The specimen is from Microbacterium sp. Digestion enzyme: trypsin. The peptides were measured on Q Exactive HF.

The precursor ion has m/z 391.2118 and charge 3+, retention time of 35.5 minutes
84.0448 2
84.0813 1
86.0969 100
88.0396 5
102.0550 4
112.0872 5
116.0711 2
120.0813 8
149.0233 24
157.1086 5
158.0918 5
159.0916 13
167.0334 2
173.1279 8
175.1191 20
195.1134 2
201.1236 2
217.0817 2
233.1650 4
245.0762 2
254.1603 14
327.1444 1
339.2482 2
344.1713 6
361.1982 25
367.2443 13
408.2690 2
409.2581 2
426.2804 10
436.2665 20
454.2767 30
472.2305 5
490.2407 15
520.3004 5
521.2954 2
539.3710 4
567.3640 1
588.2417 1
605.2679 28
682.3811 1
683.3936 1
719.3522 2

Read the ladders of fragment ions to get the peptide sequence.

The neutral mass calculated from the precursor m/z 391.2118 and charge 3+ is 1170.614 Da.

The y series is read from the C-terminus and starts from water plus a proton (19.018):
y1 175.1191: +156.1013 = R
y2 361.1982: +186.0791 = W
y3 490.2407: +129.0425 = E
y4 605.2679: +115.0272 = D
The last y ion falls 566.35 short of MH+, which corresponds to an unresolved gap

In the b series, reading runs from the N-terminus and begins at a proton (1.007):
b2 254.1603: +253.1530 = a gap, perhaps P + R
b3 367.2443: +113.0840 = L/I
b4 454.2767: +87.0324 = S
b5 567.3640: +113.0873 = L/I
b6 682.3811: +115.0171 = D
Whole peptide (MH+, less water) minus the last b ion: 471.23 = an unresolved gap

The steps fix (253.1530 Da)LSLDEWR, where a mass stands for residues that they leave open. Any L could be I.

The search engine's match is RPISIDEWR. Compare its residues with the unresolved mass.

The gap of 253.1530 is RP, calculated 253.154.
Peptide mass: 1170.615 Da (calculated).

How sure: 99%
Fragment annotation: imm(E-H2O) = 84.0448; imm(L/I) = 86.0969; imm(D) = 88.0396; imm(E) = 102.0550; imm(R-NH3) = 112.0872; y1-H2O = 157.1086; y1-NH3 = 158.0918; imm(W) = 159.0916; IS-CO internal = 173.1279; y1 = 175.1191; IS internal = 201.1236; DE-CO internal = 217.0817; DE internal = 245.0762; b2 = 254.1603; a3 = 339.2482; y2-NH3 = 344.1713; y2 = 361.1982; b3 = 367.2443; a4 = 426.2804; b4-H2O = 436.2665; b4 = 454.2767; y3-H2O = 472.2305; y3 = 490.2407; b5 = 567.3640; y4-NH3 = 588.2417; y4 = 605.2679; b6 = 682.3811